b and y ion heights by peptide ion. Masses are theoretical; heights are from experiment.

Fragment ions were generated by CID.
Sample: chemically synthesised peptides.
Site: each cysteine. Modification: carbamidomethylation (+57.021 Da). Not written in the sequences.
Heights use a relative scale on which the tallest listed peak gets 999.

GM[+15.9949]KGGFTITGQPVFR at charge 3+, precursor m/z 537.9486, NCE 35
1094.530,54[b11]  1018.568,2[y9]  966.471,26[b10]  917.520,15[y8]  909.450,60[b9]  808.402,300[b8]  804.436,398[y7]  777.909,18[y14^2+]
719.363,105[b14^2+]  704.391,193[y13^2+]  703.389,529[y6]  695.318,136[b7]  646.367,333[y5]  645.829,40[b13^2+]  640.343,42[y12^2+]  611.833,44[y11^2+]
596.295,25[b12^2+]  594.270,100[b6]  583.322,15[y10^2+]  547.769,310[b11^2+]  518.309,999[y4]  509.788,127[y9^2+]  483.739,149[b10^2+]  459.264,139[y8^2+]
455.229,522[b9^2+]  447.202,73[b5]  421.256,49[y3]  404.705,220[b8^2+]  402.722,427[y7^2+]  352.198,17[y6^2+]  348.163,25[b7^2+]  333.159,40[b3]
323.687,29[y5^2+]  322.187,71[y2]  259.658,132[y4^2+]  224.105,1[b5^2+]  211.132,5[y3^2+]  205.064,15[b2]  175.119,31[y1]  167.083,10[b3^2+]

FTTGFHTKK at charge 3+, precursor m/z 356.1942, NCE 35
818.452,1[y7]  792.367,2[b7]  717.404,5[y6]  691.320,3[b6]  660.383,1[y5]  554.261,2[b5]  513.314,9[y4]  460.735,160[b8^2+]
460.253,341[y8^2+]  409.730,999[y7^2+]  407.193,19[b4]  376.255,17[y3]  359.206,4[y6^2+]  350.171,404[b3]  346.164,13[b6^2+]  330.695,10[y5^2+]
275.208,10[y2]  257.161,14[y4^2+]  249.123,194[b2]  188.631,1[y3^2+]  147.113,18[y1]  138.108,3[y2^2+]

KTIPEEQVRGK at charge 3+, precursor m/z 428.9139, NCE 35
1055.584,1[y9]  942.500,55[y8]  925.499,3[b8]  845.448,7[y7]  826.430,4[b7]  716.405,31[y6]  698.372,26[b6]  587.362,61[y5]
578.820,667[y10^2+]  569.814,99[b10^2+]  569.329,99[b5]  541.304,14[b9^2+]  528.296,286[y9^2+]  471.754,999[y8^2+]  463.253,50[b8^2+]  459.304,87[y4]
440.287,6[b4]  423.227,52[y7^2+]  360.235,39[y3]  358.706,241[y6^2+]  349.690,167[b6^2+]  343.234,32[b3]  294.185,70[y5^2+]  285.168,26[b5^2+]
230.156,13[y4^2+]  230.150,13[b2]  204.134,8[y2]  172.121,1[b3^2+]  147.113,5[y1]

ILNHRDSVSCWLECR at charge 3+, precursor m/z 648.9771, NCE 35
1368.648,1[b11]  1311.546,6[y10]  1196.519,14[y9]  1182.568,18[b10]  1109.487,14[y8]  1022.538,31[b9]  1010.418,209[y7]  935.506,98[b8]
923.386,128[y6]  885.906,43[b14^2+]  859.878,999[y13^2+]  836.437,46[b7]  805.891,362[b13^2+]  802.856,226[y12^2+]  763.356,328[y5]  749.405,52[b6]
741.370,245[b12^2+]  734.327,144[y11^2+]  684.828,250[b11^2+]  656.276,13[y10^2+]  634.378,233[b5]  598.763,85[y9^2+]  591.788,289[b10^2+]  577.276,367[y4]
555.247,46[y8^2+]  511.773,112[b9^2+]  505.713,32[y7^2+]  478.277,34[b4]  468.257,136[b8^2+]  464.192,232[y3]  462.197,80[y6^2+]  418.722,79[b7^2+]
382.181,28[y5^2+]  375.206,52[b6^2+]  341.218,25[b3]  335.150,179[y2]  289.142,5[y4^2+]  232.600,4[y3^2+]  227.175,38[b2]

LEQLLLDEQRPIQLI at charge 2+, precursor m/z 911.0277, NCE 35
1689.953,1[b14]  1578.921,3[y13]  1576.869,25[b13]  1450.863,32[y12]  1448.811,184[b12]  1337.779,74[y11]  1335.727,10[b11]  1238.674,718[b10]
1224.695,237[y10]  1111.611,324[y9]  1082.573,126[b9]  996.584,135[y8]  954.514,62[b8]  867.541,150[y7]  854.486,15[y14^2+]  845.480,999[b14^2+]
825.472,85[b7]  789.964,78[y13^2+]  788.938,692[b13^2+]  739.482,274[y6]  724.909,60[b12^2+]  710.445,153[b6]  669.393,2[y11^2+]  668.367,17[b11^2+]
619.841,13[b10^2+]  597.361,132[b5]  583.381,303[y5]  556.309,2[y9^2+]  486.329,6[y4]  484.277,50[b4]  434.274,3[y7^2+]  373.245,39[y3]
371.193,39[b3]

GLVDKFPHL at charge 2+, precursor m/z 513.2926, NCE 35
968.556,1[y8]  894.483,24[b8]  855.472,281[y7]  757.424,298[b7]  756.404,600[y6]  660.372,178[b6]  641.377,277[y5]  484.782,67[y8^2+]
447.745,999[b8^2+]  428.240,948[y7^2+]  385.208,124[b4]  379.216,21[b7^2+]  378.706,57[y6^2+]  366.214,252[y3]  321.192,51[y5^2+]  270.181,117[b3]
269.161,265[y2]  257.155,1[b5^2+]  257.145,1[y4^2+]  171.113,114[b2]

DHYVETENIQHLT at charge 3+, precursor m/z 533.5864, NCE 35
1229.543,1[b10]  1101.485,8[b9]  1084.527,1[y9]  988.401,247[b8]  955.484,9[y8]  874.358,157[b7]  854.437,26[y7]  745.315,106[b6]
742.362,28[y12^2+]  740.347,999[b12^2+]  725.394,343[y6]  683.805,226[b11^2+]  644.267,186[b5]  615.275,240[b10^2+]  611.351,168[y5]  592.301,2[y10^2+]
551.246,451[b9^2+]  542.767,103[y9^2+]  515.225,228[b4]  498.267,807[y4]  494.704,318[b8^2+]  478.246,83[y8^2+]  437.682,160[b7^2+]  427.722,92[y7^2+]
416.156,21[b3]  373.161,80[b6^2+]  370.208,318[y3]  363.201,227[y6^2+]  322.637,11[b5^2+]  306.179,67[y5^2+]  258.116,12[b4^2+]  253.093,26[b2]
233.150,22[y2]

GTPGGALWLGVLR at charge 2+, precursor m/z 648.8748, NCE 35
1138.673,68[y11]  1122.631,53[b12]  1041.620,75[y10]  1009.547,258[b11]  984.599,81[y9]  927.577,77[y8]  910.478,144[b10]  856.540,539[y7]
853.457,731[b9]  743.456,782[y6]  740.373,237[b8]  620.364,183[y12^2+]  557.377,794[y5]  554.293,390[b7]  521.314,246[y10^2+]  464.292,121[y8^2+]
444.293,999[y4]  441.209,338[b6]  387.271,397[y3]  372.232,83[y6^2+]  370.172,168[b5]  313.151,75[b4]  288.203,369[y2]  256.129,72[b3]

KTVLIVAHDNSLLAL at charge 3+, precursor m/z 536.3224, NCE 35
1091.621,1[b10]  1052.573,3[y10]  882.468,197[y8]  862.551,4[b8]  745.409,11[y7]  738.433,999[b14^2+]  725.492,7[b7]  702.914,498[b13^2+]
689.409,143[y13^2+]  654.455,11[b6]  646.372,92[b12^2+]  630.382,13[y6]  583.332,16[y11^2+]  555.386,7[b5]  546.314,19[b10^2+]  526.790,549[y10^2+]
516.339,36[y5]  489.293,9[b9^2+]  442.302,32[b4]  441.738,40[y8^2+]  431.779,12[b8^2+]  429.307,80[y4]  363.250,3[b7^2+]  329.218,12[b3]
316.223,19[y3]  278.197,2[b5^2+]  230.150,15[b2]  203.139,55[y2]  165.113,1[b3^2+]

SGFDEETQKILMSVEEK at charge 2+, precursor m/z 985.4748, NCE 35
1825.889,40[y15]  1823.837,62[b16]  1694.794,178[b15]  1678.820,58[y14]  1565.752,141[b14]  1563.793,50[y13]  1466.683,112[b13]  1434.751,180[y12]
1379.651,411[b12]  1305.708,419[y11]  1248.611,497[b11]  1204.661,214[y10]  1135.527,541[b10]  1076.602,372[y9]  1022.443,153[b9]  948.507,592[y8]
941.959,110[y16^2+]  913.448,188[y15^2+]  912.422,127[b16^2+]  894.348,227[b8]  847.901,60[b15^2+]  839.914,179[y14^2+]  835.423,999[y7]  783.379,124[b14^2+]
766.289,102[b7]  722.339,543[y6]  717.879,44[y12^2+]  690.329,32[b12^2+]  665.241,81[b6]  653.358,41[y11^2+]  624.809,13[b11^2+]  591.298,539[y5]
568.267,18[b10^2+]  536.199,61[b5]  511.725,17[b9^2+]  504.266,120[y4]  407.156,86[b4]  405.198,146[y3]  292.129,11[b3]  276.155,20[y2]

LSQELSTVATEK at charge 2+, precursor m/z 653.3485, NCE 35
1192.606,39[y11]  1159.584,13[b11]  1105.573,84[y10]  1030.542,24[b10]  977.515,378[y9]  929.494,100[b9]  858.457,94[b8]  848.472,478[y8]
759.388,29[b7]  735.388,999[y7]  658.341,9[b6]  648.356,68[y6]  596.806,145[y11^2+]  571.309,331[b5]  553.290,669[y10^2+]  547.309,168[y5]
489.261,2[y9^2+]  458.225,223[b4]  448.240,408[y4]  424.740,13[y8^2+]  377.203,283[y3]  368.198,2[y7^2+]  329.182,36[b3]  276.155,44[y2]
201.123,12[b2]

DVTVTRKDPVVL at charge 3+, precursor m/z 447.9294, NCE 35
927.562,1[y8]  915.489,2[b8]  826.515,1[y7]  800.462,1[b7]  672.367,7[b6]  670.413,5[y6]  613.877,19[y11^2+]  605.843,592[b11^2+]
564.343,999[y10^2+]  542.318,13[y5]  516.266,7[b5]  513.819,51[y9^2+]  458.248,7[b8^2+]  427.292,36[y4]  415.219,19[b4]  413.761,9[y7^2+]
336.687,5[b6^2+]  330.239,3[y3]  316.150,17[b3]  231.170,43[y2]  215.103,123[b2]  132.102,32[y1]

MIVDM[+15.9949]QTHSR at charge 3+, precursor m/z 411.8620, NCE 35
890.378,3[y7]  835.369,1[b7]  775.352,3[y6]  734.321,1[b6]  628.316,10[y5]  606.263,2[b5]  551.769,999[y9^2+]  530.234,3[b9^2+]
500.258,25[y4]  486.717,82[b8^2+]  459.227,14[b4]  445.693,329[y7^2+]  399.210,27[y3]  388.179,120[y6^2+]  344.200,35[b3]  314.662,4[y5^2+]
262.151,20[y2]  250.632,3[y4^2+]  245.132,370[b2]  200.109,7[y3^2+]  175.119,5[y1]

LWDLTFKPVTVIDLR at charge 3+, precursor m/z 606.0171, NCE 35
1201.662,23[b10]  1100.614,47[b9]  1040.646,8[y9]  1001.545,23[b8]  912.551,68[y8]  904.493,62[b7]  851.980,111[y14^2+]  815.499,104[y7]
776.398,155[b6]  758.940,999[y13^2+]  716.430,184[y6]  707.411,133[b12^2+]  701.427,257[y12^2+]  650.869,100[b11^2+]  644.885,564[y11^2+]  629.329,73[b5]
615.382,186[y5]  601.334,12[b10^2+]  594.361,405[y10^2+]  550.811,67[b9^2+]  528.282,268[b4]  520.827,205[y9^2+]  516.314,370[y4]  501.276,141[b8^2+]
456.779,203[y8^2+]  415.198,255[b3]  408.253,27[y7^2+]  403.230,131[y3]  358.719,79[y6^2+]  308.195,20[y5^2+]  300.171,192[b2]  288.203,175[y2]
258.661,42[y4^2+]  175.119,21[y1]